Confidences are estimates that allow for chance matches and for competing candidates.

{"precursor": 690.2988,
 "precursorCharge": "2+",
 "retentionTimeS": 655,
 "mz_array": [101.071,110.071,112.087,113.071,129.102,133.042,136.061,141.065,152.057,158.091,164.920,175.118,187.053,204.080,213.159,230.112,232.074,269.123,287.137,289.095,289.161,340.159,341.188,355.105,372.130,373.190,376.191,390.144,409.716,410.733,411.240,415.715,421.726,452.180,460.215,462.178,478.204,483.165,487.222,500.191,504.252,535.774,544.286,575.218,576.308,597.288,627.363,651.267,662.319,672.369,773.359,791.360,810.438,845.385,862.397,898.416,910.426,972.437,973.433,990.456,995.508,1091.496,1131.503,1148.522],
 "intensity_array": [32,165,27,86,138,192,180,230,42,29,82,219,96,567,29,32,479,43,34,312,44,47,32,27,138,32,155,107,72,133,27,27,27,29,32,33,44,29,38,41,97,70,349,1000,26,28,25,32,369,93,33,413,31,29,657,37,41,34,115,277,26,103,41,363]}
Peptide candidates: {"C[Carbamidomethyl]AGTQAESAQSNR": 0.99}
Elemental formula: C51H86N20O23S
Precursor error: -4.7 ppm
Residues the ladder does not order: C1-A2, S8-A9
Peak assignments: 175.118 y1 +R; 289.161 y2 +N; 376.191 y3 +S; 504.252 y4 +Q; 662.319 y6 +SA; 791.360 y7 +E; 862.397 y8 +A; 990.456 y9 +Q; 1091.496 y10 +T; 1148.522 y11 +G; 232.074 b2 +C[Carbamidomethyl]A; 289.095 b3 +G; 390.144 b4 +T; 158.091 y1-NH3; 487.222 y4-NH3; 972.437 y9-H2O; 973.433 y9-NH3; 1131.503 y11-NH3; 372.130 b4-H2O; 500.191 b5-H2O; 133.042 a1; 204.080 a2; 230.112 int TQ; 101.071 imm(Q); 112.087 imm(R-NH3)

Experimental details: Sampled organism(s): Homo sapiens. Conditions of this sample: run type: fraction series; strain: MHCC97H; material: cells; health: hepatocellular carcinoma; method: Q Exactive, data-dependent LC-MS/MS. The fragments were produced by HCD.